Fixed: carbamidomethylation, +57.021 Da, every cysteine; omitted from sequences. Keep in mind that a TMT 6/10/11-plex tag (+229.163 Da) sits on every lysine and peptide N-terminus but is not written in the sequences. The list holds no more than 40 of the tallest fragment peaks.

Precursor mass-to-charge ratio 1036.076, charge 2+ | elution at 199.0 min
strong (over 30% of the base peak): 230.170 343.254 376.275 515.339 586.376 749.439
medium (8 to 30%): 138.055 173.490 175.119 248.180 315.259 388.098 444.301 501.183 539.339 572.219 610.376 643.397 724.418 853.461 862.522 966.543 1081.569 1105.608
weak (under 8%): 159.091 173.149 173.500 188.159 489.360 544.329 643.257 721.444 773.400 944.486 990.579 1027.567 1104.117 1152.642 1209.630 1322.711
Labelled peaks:
y(1) 376.275
y(2) 539.339
y(3) 610.376
y(4) 724.418
y(5) 853.461
y(6) 966.543
y(7) 1081.569
y(8) 1209.630
y(9) 1322.711
b(1) 343.254
b(2) 444.301
b(3) 515.339
b(4) 586.376
b(5) 749.439
b(6) 862.522
b(7) 990.579
b(8) 1105.608
a(1) 315.259
a(5) 721.444
p-17^2+ 1027.567
intact tag 230.170
Possible peptides:
- ITAAYLQDIENAYK - 0.99
Modifications: only the fixed ones
Molecular formula: C89[13C]8H153N19[15N]2O28
Calculated monoisotopic mass: 2070.1403 Da
Explained intensity: 75%
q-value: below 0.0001
Stretches of unproven order: none

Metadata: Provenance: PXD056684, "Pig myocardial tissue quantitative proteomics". Species: Sus scrofa domesticus. The sample: strain: Large White; material: myocardial tissue. enzyme=trypsin. Measured on Orbitrap Fusion (HCD).